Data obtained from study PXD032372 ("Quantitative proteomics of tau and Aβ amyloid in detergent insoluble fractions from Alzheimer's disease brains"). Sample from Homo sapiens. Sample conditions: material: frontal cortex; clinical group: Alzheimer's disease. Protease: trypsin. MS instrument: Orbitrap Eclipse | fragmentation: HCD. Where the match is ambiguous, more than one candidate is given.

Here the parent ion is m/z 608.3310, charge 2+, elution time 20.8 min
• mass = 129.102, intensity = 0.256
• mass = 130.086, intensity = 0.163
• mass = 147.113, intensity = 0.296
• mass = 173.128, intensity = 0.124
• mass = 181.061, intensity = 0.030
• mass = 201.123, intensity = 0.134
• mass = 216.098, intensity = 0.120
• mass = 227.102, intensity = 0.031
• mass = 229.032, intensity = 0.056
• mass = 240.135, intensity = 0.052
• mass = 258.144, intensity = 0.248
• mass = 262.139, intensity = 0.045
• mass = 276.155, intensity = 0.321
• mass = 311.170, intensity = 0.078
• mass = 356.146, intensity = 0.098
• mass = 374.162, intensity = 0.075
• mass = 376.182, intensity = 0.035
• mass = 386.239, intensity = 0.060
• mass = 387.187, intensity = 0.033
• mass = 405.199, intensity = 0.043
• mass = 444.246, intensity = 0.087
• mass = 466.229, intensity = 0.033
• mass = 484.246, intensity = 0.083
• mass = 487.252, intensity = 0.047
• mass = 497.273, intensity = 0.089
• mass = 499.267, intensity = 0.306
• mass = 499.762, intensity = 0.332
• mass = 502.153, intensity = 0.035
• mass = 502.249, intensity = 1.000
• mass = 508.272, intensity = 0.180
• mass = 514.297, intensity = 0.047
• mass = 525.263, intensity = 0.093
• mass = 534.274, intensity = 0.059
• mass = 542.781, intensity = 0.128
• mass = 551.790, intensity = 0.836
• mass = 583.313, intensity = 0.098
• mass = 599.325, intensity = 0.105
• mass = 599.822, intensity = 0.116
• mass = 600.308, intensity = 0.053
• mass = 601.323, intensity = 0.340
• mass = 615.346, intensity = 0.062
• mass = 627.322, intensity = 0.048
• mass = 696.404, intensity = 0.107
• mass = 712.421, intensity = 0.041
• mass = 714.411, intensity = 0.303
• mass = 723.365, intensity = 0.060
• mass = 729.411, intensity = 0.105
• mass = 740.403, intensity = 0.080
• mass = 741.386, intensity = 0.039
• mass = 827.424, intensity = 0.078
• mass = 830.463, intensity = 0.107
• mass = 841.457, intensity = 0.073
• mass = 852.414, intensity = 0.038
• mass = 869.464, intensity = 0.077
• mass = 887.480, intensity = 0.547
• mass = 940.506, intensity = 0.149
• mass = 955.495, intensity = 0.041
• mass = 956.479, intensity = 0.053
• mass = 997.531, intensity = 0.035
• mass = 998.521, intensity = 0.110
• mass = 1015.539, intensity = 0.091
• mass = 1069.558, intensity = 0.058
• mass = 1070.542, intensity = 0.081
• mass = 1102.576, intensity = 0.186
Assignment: ISQGTKVPEEK - very strong, 99%
Elemental formula: C52H90N14O19; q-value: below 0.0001; Taxon: Homo sapiens; Residues whose order the peaks leave open: none
Peak identities: y1-H2O 129.10 | y1-NH3 130.09 | y1 147.11 | a2 173.13 | b2 201.12 | internal SQ 216.10 | internal PE 227.10 | y2-H2O 258.14 | y2 276.16 | b3-H2O 311.17 | internal PEE 356.15 | internal GTKV 386.24 | y3-H2O 387.19 | y3 405.20 | y8 2+ 444.25 | y4-H2O 484.25 | b5 487.25 | y9-H2O 2+ 499.27 | y9-NH3 2+ 499.76 | y4 502.25 | y9 2+ 508.27 | y10-H2O 2+ 542.78 | y10 2+ 551.79 | y5-H2O 583.31 | parent-H2O 2+ 599.33 | parent-NH3 2+ 599.82 | y5 601.32 | b6 615.35 | b7-H2O 696.40 | b7 714.41 | y6 729.41 | y7 830.46 | y8-H2O 869.46 | y8 887.48 | b9 940.51 | y9-H2O 997.53 | y9-NH3 998.52 | y9 1015.54 | b10 1069.56 | y10 1102.58
Probable co-eluting peptide: RQVDQLTNDK (2+), giving y2 262.14 | y3 376.18 | b5 627.32 | b6 740.40 | b7 841.46 | b8 955.50